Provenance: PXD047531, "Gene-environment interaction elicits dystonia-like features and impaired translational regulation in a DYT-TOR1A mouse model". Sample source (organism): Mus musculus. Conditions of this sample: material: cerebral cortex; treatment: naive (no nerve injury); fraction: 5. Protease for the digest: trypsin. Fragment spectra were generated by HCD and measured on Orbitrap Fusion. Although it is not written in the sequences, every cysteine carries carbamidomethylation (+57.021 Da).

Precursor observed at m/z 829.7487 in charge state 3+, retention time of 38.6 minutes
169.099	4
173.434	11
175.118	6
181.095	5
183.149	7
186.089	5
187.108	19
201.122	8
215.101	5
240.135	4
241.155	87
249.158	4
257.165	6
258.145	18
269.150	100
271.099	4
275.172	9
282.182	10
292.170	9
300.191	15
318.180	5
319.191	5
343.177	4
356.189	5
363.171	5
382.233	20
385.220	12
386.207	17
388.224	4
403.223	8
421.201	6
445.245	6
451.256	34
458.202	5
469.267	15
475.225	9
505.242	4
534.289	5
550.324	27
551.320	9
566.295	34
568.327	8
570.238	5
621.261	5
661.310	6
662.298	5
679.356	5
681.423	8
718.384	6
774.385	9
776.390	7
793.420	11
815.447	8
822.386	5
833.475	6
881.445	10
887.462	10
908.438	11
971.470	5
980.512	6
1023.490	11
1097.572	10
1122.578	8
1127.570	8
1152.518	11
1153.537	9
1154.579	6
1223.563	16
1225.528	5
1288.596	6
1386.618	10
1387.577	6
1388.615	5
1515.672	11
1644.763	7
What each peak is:
* 275.17 = y2 +QK
* 403.22 = y3 +Q
* 566.30 = y4 +Y
* 793.42 = y6 +NI
* 908.44 = y7 +D
* 1023.49 = y8 +D
* 1152.52 = y9 +E
* 1223.56 = y10 +A
* 1386.62 = y11 +Y
* 1515.67 = y12 +E
* 822.39 = y13²⁺ +K
* 269.15 = b2 +[Delta:H(2)C(2)]-LE
* 382.23 = b3 +L
* 469.27 = b4 +S
* 568.33 = b5 +V
* 681.42 = b6 +L
* 551.32 = b9²⁺ +YKE
* 258.15 = y2-NH3
* 385.22 = y3-H2O
* 386.21 = y3-NH3
* 776.39 = y6-NH3
* 451.26 = b4-H2O
* 550.32 = b5-H2O
* 241.16 = a2
* 169.10 = internal SV-H2O
* 187.11 = internal SV
* 201.12 = internal LS
* 282.18 = internal LSV-H2O
* 300.19 = internal LSV
* 534.29 = internal LYKE
Rank 1: [Delta:H(2)C(2)]-LELSVLYKEYAEDDNIYQQK, probability 90%
Monoisotopic mass: 2486.2217 Da
Mass error: +1.0 ppm
Backbone bonds with an ion: 16 of 19
From protein: Ubiquitin thioesterase OTUB1 (Otub1, Q7TQI3)
Precursor neutral mass: 2486.224 Da
Order not fixed by the main ion series: L1-E2, N15-I16, Q19-K20